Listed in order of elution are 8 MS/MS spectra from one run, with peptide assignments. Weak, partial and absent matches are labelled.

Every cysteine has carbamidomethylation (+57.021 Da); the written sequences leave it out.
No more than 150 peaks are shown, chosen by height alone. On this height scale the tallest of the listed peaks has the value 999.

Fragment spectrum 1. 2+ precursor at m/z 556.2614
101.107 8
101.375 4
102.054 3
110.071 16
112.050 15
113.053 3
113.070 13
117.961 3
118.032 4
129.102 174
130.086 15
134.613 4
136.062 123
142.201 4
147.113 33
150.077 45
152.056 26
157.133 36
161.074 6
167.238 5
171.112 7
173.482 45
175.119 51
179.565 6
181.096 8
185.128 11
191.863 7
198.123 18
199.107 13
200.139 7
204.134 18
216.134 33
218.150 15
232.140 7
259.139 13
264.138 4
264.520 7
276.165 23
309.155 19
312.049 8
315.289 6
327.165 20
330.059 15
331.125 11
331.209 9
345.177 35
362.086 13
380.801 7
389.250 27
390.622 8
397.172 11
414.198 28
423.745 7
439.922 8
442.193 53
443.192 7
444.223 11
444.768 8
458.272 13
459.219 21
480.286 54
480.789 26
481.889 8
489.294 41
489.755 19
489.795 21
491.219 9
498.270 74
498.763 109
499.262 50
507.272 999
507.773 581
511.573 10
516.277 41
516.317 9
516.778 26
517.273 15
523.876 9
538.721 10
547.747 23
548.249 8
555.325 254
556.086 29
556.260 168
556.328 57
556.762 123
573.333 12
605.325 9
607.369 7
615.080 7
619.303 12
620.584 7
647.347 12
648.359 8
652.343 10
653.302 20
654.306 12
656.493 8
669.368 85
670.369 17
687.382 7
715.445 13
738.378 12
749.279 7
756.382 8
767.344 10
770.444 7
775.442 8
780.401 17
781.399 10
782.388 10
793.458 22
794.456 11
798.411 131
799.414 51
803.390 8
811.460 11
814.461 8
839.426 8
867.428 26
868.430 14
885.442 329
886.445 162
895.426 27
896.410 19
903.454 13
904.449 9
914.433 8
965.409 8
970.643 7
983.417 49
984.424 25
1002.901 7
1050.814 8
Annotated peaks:
y1: 175.119
y2: 276.165
y3: 389.250
y5: 653.302
y6: 767.344
y8: 983.417
b2: 216.134
b3: 345.177
b4: 459.219
y2-NH3: 259.139
y4-H3PO4: 458.272
y6-H3PO4: 669.368
y7-H3PO4: 798.411
y8-H3PO4: 885.442
y8-H2O: 965.409
b2-H2O: 198.123
b2-NH3: 199.107
b3-H2O: 327.165
b4-NH3: 442.193
b7-H3PO4: 738.378
b8-H3PO4: 839.426
a1: 101.107
prec-H3PO4++: 507.272
prec-NH3++: 547.747
prec++: 556.260
SEN internal: 331.125
E immonium: 102.054
b4-NH3 iso1: 443.192
prec-H3PO4++ iso1: 507.773
prec-NH3++ iso1: 548.249
prec++ iso1: 556.762
y5 iso1: 654.306
y6-H3PO4 iso1: 670.369
y7-H3PO4 iso1: 799.414
y8-H3PO4 iso1: 886.445
y8 iso1: 984.424
Ranking:
#1 KSENPS[Phospho]ITR	high
Precursor mass error: +1.1 ppm | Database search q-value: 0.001 | Observed mass: 1110.508 Da

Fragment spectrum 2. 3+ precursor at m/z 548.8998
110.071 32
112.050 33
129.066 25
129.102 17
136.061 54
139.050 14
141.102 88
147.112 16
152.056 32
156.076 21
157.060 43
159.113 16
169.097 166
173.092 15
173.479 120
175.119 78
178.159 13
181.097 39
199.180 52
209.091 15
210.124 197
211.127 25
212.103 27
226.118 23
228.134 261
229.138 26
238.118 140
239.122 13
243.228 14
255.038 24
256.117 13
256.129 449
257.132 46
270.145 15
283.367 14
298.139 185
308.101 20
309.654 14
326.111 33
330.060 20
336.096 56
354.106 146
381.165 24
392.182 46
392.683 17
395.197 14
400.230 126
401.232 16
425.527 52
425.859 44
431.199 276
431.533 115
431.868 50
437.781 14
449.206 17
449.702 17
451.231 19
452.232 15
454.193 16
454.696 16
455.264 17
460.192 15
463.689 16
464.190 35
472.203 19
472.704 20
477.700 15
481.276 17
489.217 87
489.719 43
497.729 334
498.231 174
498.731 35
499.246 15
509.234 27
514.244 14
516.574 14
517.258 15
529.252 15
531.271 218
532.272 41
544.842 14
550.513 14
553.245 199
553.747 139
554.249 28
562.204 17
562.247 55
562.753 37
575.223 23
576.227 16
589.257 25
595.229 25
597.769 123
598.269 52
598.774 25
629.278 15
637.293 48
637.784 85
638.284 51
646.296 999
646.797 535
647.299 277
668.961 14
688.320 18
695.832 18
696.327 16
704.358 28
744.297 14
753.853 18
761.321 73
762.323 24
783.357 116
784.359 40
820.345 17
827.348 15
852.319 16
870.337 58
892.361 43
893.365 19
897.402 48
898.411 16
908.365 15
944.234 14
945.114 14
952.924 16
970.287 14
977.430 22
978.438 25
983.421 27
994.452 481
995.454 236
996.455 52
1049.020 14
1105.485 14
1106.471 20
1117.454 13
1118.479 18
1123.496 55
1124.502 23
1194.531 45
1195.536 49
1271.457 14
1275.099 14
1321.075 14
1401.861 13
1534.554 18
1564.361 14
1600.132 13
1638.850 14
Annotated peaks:
y1: 175.119
y3: 400.230
y4: 531.271
y5: 646.296
y6: 783.357
y6++: 392.182
y7: 897.402
y7++: 449.206
y8: 994.452
y8++: 497.729
y9: 1123.496
y9++: 562.247
y10: 1194.531
y10++: 597.769
y11+++: 431.199
y12++: 695.832
b2: 255.038
b3: 354.106
y4-NH3: 514.244
y8-NH3: 977.430
y8-NH3++: 489.217
y9-H2O: 1105.485
y9-NH3: 1106.471
y9-H2O++: 553.245
y10-NH3++: 589.257
y11-H2O++: 637.293
y11-NH3++: 637.784
b2-H3PO4: 157.060
b3-H3PO4: 256.129
b3-H2O: 336.096
a3: 326.111
PA-CO internal: 141.102
PA internal: 169.097
PN internal: 212.103
PQ internal: 226.118
PAE internal: 298.139
PNHD internal: 464.190
PAEPN internal: 509.234
PNHDM internal: 595.229
H immonium: 110.071
b3-H3PO4 iso1: 257.132
y6++ iso1: 392.683
y3 iso1: 401.232
y11+++ iso1: 431.533
y11+++ iso2: 431.868
y8-NH3++ iso1: 489.719
y8++ iso1: 498.231
y8++ iso2: 498.731
y4 iso1: 532.272
y9-H2O++ iso1: 553.747
y9-H2O++ iso2: 554.249
y9++ iso1: 562.753
y10++ iso1: 598.269
y10++ iso2: 598.774
y11-NH3++ iso1: 638.284
y5 iso1: 647.299
y6 iso1: 784.359
y7 iso1: 898.411
y8-NH3 iso1: 978.438
y8 iso1: 995.454
y8 iso2: 996.455
y9 iso1: 1124.502
y10 iso1: 1195.536
Ranking:
#1 SS[Phospho]VPAEPNHDMPQR	low
#2 S[Phospho]SVPAEPNHDMPQR	low
Observed mass: 1643.678 Da

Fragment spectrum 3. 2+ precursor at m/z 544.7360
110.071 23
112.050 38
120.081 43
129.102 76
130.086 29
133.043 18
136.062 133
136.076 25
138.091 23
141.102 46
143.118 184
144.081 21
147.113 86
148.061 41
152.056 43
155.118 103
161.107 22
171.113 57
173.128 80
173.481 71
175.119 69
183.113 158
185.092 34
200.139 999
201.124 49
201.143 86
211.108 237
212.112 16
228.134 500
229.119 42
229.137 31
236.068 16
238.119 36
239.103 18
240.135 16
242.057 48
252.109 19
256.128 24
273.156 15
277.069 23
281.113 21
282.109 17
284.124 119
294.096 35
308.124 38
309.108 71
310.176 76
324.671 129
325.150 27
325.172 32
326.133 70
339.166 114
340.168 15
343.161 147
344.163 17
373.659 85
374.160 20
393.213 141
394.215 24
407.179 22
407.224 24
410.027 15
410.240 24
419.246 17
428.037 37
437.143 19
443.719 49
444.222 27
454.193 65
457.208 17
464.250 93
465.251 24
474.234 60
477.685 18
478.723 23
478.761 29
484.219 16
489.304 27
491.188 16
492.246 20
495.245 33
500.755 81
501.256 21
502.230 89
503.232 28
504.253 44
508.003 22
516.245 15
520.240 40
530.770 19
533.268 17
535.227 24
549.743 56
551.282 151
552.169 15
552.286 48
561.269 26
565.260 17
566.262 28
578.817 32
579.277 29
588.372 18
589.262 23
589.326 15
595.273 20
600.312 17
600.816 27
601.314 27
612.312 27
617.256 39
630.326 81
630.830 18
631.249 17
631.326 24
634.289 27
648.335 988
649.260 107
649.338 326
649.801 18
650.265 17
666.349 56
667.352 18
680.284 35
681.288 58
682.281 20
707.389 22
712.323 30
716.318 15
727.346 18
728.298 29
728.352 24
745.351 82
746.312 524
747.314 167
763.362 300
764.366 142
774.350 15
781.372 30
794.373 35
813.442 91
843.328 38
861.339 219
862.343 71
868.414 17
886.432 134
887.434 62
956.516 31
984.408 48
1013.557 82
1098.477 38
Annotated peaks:
y1: 147.113
y2: 310.176
y3: 491.188
y5: 649.260
y6: 746.312
y6++: 373.659
y7: 861.339
b2: 228.134
b3: 343.161
y1-H2O: 129.102
y1-NH3: 130.086
y3-H3PO4: 393.213
y4-H3PO4: 464.250
y5-H3PO4: 551.282
y5-H2O: 631.249
y6-H3PO4: 648.335
y6-H2O: 728.298
y6-H3PO4++: 324.671
y7-H3PO4: 763.362
y7-H2O: 843.328
b2-NH3: 211.108
b3-H2O: 325.150
b3-NH3: 326.133
a2: 200.139
PS internal: 185.092
LD-CO internal: 201.124
LD internal: 229.119
PSA-H2O internal: 238.119
PSA internal: 256.128
PSAT[Phospho] internal: 437.143
Y immonium: 136.076
a2 iso1: 201.143
b2-NH3 iso1: 212.112
b2 iso1: 229.137
y6-H3PO4++ iso1: 325.172
b3 iso1: 344.163
y6++ iso1: 374.160
y3-H3PO4 iso1: 394.215
y4-H3PO4 iso1: 465.251
y5-H3PO4 iso1: 552.286
y6-H3PO4 iso1: 649.338
y5 iso1: 650.265
y6 iso1: 747.314
y7-H3PO4 iso1: 764.366
y7 iso1: 862.343
Ranking:
#1 NLDPSAT[Phospho]YK	fairly high
Precursor mass error: -1.2 ppm | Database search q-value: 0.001 | Observed mass: 1087.457 Da

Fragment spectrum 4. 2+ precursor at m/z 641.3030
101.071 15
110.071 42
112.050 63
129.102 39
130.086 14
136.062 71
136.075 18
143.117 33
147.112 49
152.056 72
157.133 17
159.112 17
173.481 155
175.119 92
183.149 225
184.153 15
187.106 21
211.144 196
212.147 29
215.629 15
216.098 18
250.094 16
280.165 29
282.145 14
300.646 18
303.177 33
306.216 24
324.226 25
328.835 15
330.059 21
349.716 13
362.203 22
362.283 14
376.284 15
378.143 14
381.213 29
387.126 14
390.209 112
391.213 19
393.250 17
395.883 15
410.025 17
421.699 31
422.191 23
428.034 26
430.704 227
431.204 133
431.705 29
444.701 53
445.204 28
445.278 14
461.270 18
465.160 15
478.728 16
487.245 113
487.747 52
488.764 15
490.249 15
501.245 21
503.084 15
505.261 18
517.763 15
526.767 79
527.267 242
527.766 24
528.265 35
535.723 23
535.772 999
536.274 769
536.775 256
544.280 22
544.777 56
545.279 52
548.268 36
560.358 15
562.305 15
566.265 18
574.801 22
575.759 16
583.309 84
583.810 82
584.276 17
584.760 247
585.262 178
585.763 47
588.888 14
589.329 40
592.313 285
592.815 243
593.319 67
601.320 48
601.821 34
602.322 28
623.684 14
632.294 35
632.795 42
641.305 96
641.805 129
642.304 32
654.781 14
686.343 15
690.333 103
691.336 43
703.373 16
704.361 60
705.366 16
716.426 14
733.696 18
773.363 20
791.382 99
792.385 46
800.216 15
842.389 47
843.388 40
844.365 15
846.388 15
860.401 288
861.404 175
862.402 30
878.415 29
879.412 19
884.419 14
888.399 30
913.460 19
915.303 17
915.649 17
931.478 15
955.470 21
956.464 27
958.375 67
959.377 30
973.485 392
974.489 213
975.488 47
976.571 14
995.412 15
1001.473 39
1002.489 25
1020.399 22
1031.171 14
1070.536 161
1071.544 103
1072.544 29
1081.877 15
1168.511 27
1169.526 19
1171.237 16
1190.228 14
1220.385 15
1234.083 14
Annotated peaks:
y1: 175.119
y2: 303.177
y3: 390.209
y4: 527.267
y5: 690.333
y6: 791.382
y7: 958.375
y9: 1168.511
y9++: 584.760
b2: 211.144
b3: 324.226
y6-H2O: 773.363
y7-H3PO4: 860.401
y7-H3PO4++: 430.704
y8-H3PO4: 973.485
y8-H3PO4++: 487.245
y9-H3PO4: 1070.536
y9-H3PO4++: 535.772
y9-H2O++: 575.759
b3-H2O: 306.216
b4-H3PO4: 393.250
b9-H3PO4++: 505.261
a2: 183.149
prec-H3PO4++: 592.313
prec-H2O++: 632.294
prec-NH3++: 632.795
prec++: 641.305
SQ internal: 216.098
PLS[Phospho] internal: 378.143
Q immonium: 101.071
H immonium: 110.071
Y immonium: 136.075
a2 iso1: 184.153
b2 iso1: 212.147
y3 iso1: 391.213
y7-H3PO4++ iso1: 431.204
y7-H3PO4++ iso2: 431.705
y8-H3PO4++ iso1: 487.747
y9-H3PO4++ iso1: 536.274
y9-H3PO4++ iso2: 536.775
y9++ iso1: 585.262
y9++ iso2: 585.763
prec-H3PO4++ iso1: 592.815
prec-H3PO4++ iso2: 593.319
prec++ iso1: 641.805
prec++ iso2: 642.304
y5 iso1: 691.336
y6 iso1: 792.385
y7-H3PO4 iso1: 861.404
y7-H3PO4 iso2: 862.402
y7 iso1: 959.377
y8-H3PO4 iso1: 974.489
y8-H3PO4 iso2: 975.488
y9-H3PO4 iso1: 1071.544
y9-H3PO4 iso2: 1072.544
Ranking:
#1 IPLS[Phospho]TYHSQR	high
Precursor mass error: -0.0 ppm | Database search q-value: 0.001 | Observed mass: 1280.591 Da

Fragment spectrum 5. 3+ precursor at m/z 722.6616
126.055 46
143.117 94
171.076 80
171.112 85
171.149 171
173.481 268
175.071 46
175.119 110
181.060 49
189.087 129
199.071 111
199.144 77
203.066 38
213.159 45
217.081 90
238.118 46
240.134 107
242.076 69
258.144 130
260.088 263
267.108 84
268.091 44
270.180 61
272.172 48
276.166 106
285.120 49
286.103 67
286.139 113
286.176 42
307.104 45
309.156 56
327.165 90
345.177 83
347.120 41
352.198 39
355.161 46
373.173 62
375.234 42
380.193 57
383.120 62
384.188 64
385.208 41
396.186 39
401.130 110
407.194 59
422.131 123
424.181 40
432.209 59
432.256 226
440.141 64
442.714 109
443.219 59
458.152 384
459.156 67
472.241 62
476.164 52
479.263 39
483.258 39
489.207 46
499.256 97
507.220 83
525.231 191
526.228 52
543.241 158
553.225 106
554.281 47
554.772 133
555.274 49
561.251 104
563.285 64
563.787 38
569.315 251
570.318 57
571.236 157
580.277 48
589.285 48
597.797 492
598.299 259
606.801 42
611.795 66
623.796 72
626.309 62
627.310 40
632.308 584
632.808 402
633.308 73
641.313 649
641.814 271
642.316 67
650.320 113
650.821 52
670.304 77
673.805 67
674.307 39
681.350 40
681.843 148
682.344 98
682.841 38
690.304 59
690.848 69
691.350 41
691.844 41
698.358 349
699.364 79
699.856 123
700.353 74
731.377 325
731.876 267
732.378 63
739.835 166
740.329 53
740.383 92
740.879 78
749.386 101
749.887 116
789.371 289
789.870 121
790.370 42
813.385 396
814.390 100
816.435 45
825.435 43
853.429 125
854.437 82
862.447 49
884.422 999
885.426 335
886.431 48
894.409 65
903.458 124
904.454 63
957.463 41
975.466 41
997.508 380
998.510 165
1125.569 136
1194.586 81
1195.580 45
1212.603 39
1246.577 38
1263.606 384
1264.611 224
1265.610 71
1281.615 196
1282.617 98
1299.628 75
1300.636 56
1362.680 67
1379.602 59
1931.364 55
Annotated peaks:
y1: 175.119
y2: 276.166
y3: 375.234
y4: 432.256
y5: 569.315
y6: 698.358
y7: 813.385
y7++: 407.194
y8: 884.422
y8++: 442.714
y9: 997.508
y9++: 499.256
y10: 1125.569
y10++: 563.285
y12: 1379.602
y12++: 690.304
y13++: 739.835
y14++: 789.371
b2: 217.081
b5: 476.164
y10-H2O++: 554.281
y10-NH3++: 554.772
y11-H3PO4: 1194.586
y11-H3PO4++: 597.797
y12-H3PO4: 1281.615
y12-H3PO4++: 641.313
y13-H3PO4++: 690.848
y14-H3PO4++: 740.383
y16-H3PO4++: 825.435
b2-H2O: 199.071
b3-H2O: 286.103
b4-H2O: 401.130
b5-H2O: 458.152
b6-H2O: 571.236
b7-H2O: 670.304
a2: 189.087
GI-CO internal: 143.117
GI internal: 171.112
VV-CO internal: 171.149
SS internal: 175.071
VV internal: 199.144
SD internal: 203.066
IV internal: 213.159
GVT-H2O internal: 240.134
SDG-H2O internal: 242.076
GVT internal: 258.144
SDG internal: 260.088
EH internal: 267.108
GIV internal: 270.180
DGI internal: 286.139
VVS internal: 286.176
SSDG internal: 347.120
SDGI internal: 373.173
DGIV internal: 385.208
y8++ iso1: 443.219
b5-H2O iso1: 459.156
y10-NH3++ iso1: 555.274
y10++ iso1: 563.787
y5 iso1: 570.318
y11-H3PO4++ iso1: 598.299
y12-H3PO4++ iso1: 641.814
y12-H3PO4++ iso2: 642.316
y13-H3PO4++ iso1: 691.350
y6 iso1: 699.364
y14-H3PO4++ iso1: 740.879
y14++ iso1: 789.870
y14++ iso2: 790.370
y7 iso1: 814.390
y8 iso1: 885.426
y8 iso2: 886.431
y9 iso1: 998.510
y11-H3PO4 iso1: 1195.580
y12-H3PO4 iso1: 1282.617
Ranking:
#1 ESSDGIVVSS[Phospho]QIADEHGVTR	low
#2 ESSDGIVVS[Phospho]SQIADEHGVTR	very low
Observed mass: 2164.963 Da

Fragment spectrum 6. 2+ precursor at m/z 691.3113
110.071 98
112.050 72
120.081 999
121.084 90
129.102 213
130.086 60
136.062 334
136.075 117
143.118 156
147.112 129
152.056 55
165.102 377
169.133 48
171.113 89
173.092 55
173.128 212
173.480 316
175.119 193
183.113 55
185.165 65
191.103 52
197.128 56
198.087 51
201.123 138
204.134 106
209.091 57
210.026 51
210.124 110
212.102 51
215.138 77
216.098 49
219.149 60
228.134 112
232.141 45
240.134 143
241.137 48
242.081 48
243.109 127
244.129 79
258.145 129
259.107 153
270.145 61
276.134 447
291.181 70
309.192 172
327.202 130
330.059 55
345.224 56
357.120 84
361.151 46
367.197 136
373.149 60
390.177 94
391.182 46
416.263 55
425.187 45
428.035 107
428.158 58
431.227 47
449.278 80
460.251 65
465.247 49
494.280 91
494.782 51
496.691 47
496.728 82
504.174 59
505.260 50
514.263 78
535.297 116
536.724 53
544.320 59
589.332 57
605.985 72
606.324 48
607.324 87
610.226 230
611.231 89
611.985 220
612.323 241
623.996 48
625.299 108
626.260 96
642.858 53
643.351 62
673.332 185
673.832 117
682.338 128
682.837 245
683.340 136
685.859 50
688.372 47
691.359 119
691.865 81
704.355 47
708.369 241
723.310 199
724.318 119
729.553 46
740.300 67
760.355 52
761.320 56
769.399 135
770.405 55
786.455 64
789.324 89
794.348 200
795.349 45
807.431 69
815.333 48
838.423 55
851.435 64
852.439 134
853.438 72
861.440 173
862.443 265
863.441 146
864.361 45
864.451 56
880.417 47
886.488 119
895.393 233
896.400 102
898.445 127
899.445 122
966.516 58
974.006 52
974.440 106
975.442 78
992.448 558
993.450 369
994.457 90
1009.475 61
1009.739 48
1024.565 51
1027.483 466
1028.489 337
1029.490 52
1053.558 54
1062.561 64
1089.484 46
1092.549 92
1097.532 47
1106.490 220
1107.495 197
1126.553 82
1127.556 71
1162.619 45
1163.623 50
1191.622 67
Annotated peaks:
y1: 147.112
y2: 204.134
y3: 367.197
y4: 610.226
y5: 723.310
y6: 794.348
y7: 895.393
y8: 992.448
y8++: 496.728
y9: 1106.490
b2: 276.134
b3: 390.177
y1-H2O: 129.102
y1-NH3: 130.086
y8-H2O: 974.440
b2-NH3: 259.107
b3-NH3: 373.149
PTA internal: 270.145
ALY[Phospho] internal: 428.158
PTALY[Phospho] internal: 626.260
PTALY[Phospho]Y internal: 789.324
F immonium: 120.081
Y immonium: 136.075
F immonium iso1: 121.084
b3 iso1: 391.182
y4 iso1: 611.231
y5 iso1: 724.318
y6 iso1: 795.349
y7 iso1: 896.400
y8-H2O iso1: 975.442
y8 iso1: 993.450
y8 iso2: 994.457
y9 iso1: 1107.495
Ranking:
#1 FQNPTALY[Phospho]YGK	high
Precursor mass error: -2.5 ppm | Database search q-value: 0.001 | Observed mass: 1380.608 Da

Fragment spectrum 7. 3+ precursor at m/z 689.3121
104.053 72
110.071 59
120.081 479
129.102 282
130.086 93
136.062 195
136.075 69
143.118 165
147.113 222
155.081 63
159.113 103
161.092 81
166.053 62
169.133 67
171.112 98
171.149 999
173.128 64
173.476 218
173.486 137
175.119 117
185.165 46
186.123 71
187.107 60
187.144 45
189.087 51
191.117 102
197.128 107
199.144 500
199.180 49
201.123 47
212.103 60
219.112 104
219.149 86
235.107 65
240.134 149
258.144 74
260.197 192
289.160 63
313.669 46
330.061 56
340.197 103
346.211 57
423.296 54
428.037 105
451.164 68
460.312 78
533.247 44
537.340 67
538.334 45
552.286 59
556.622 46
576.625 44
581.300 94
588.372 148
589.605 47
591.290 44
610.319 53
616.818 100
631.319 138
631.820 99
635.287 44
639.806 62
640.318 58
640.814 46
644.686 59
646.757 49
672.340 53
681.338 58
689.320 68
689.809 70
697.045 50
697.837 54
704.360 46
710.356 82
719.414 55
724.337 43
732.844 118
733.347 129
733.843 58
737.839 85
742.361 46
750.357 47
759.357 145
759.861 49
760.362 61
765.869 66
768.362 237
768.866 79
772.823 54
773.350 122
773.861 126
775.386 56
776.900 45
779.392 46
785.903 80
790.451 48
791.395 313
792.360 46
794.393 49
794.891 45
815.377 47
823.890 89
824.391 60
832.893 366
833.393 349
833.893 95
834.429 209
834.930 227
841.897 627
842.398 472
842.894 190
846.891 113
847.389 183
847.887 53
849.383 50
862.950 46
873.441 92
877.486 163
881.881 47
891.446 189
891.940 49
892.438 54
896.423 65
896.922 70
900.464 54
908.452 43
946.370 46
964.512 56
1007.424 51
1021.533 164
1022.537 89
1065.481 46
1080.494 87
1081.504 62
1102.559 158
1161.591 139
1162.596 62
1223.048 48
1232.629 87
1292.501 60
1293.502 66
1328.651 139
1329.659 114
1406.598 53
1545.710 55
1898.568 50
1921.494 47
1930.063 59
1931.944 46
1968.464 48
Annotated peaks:
y1: 147.113
y2: 260.197
y3++: 187.144
y4: 460.312
y6: 588.372
y7: 719.414
y8: 790.451
y9: 877.486
b2: 199.144
b3: 346.211
y1-H2O: 129.102
y1-NH3: 130.086
b7-H2O: 759.357
a2: 171.149
M immonium: 104.053
F immonium: 120.081
b7-H2O iso1: 760.362
Ranking:
#1 VVFACEAGMGS[Phospho]SAMGASILK	fairly high
Precursor mass error: +2.9 ppm | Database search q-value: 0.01 | Observed mass: 2064.914 Da

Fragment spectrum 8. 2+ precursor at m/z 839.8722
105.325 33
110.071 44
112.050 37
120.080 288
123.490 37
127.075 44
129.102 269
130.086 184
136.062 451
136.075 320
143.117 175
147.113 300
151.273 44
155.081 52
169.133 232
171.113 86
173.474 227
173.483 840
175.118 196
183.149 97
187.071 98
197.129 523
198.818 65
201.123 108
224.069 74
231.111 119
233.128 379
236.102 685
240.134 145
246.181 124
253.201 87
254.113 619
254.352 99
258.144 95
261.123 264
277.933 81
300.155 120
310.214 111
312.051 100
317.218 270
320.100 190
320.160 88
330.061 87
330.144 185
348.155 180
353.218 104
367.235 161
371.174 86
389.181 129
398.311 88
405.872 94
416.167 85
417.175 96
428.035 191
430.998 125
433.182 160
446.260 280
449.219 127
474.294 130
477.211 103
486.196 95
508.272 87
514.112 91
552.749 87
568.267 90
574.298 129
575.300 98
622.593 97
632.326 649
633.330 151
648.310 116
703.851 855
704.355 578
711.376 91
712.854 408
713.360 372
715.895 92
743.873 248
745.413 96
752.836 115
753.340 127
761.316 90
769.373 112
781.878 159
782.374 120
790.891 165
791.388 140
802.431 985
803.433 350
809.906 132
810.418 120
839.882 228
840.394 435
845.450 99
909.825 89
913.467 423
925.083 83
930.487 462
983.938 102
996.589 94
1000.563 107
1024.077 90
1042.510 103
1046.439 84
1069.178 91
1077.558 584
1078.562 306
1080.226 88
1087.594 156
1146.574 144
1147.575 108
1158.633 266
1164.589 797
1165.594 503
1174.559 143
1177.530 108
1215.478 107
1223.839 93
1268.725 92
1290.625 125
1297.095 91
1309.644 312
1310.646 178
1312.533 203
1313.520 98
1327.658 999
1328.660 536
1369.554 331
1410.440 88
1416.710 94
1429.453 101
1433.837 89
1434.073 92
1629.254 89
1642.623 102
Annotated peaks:
y1: 147.113
y3: 317.218
y4: 446.260
y6: 632.326
y7: 745.413
y8: 802.431
y9: 930.487
y10: 1077.558
y11: 1164.589
y12: 1327.658
y13++: 712.854
y1-H2O: 129.102
y1-NH3: 130.086
y9-NH3: 913.467
y11-H2O: 1146.574
y12-H2O: 1309.644
y13-H2O++: 703.851
b3-H3PO4: 254.113
b4-H3PO4: 417.175
b11-H2O: 1215.478
prec-H3PO4++: 790.891
GL-CO internal: 143.117
GL internal: 171.113
GE internal: 187.071
PY-CO internal: 233.128
PY internal: 261.123
LGE internal: 300.155
PYS-H2O internal: 330.144
PYS internal: 348.155
F immonium: 120.080
Y immonium: 136.075
y6 iso1: 633.330
y13-H2O++ iso1: 704.355
y13++ iso1: 713.360
prec-H3PO4++ iso1: 791.388
y8 iso1: 803.433
y10 iso1: 1078.562
y11-H2O iso1: 1147.575
y11 iso1: 1165.594
y12-H2O iso1: 1310.646
y12 iso1: 1328.660
Ranking:
#1 SS[Phospho]PYSFQGLGEEGLK	fairly high
#2 S[Phospho]SPYSFQGLGEEGLK	very low
Precursor mass error: +0.7 ppm | Observed mass: 1677.730 Da

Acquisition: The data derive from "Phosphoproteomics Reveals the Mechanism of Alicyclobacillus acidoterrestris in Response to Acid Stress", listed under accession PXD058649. The sample originates from Alicyclobacillus acidoterrestris. The study asks how the juice-spoilage bacterium Alicyclobacillus acidoterrestris responds to acid stress at the level of protein phosphorylation. Log-phase cells were moved into medium at pH 2.0, 2.5, 3.0 or 4.0 (control) for 20 or 60 minutes and analysed by quantitative phosphoproteomics. Sample details: material: cells; medium: AAM medium. Proteins were cut into peptides with trypsin. Acquisition details: instrument Q Exactive HF, fragmentation HCD.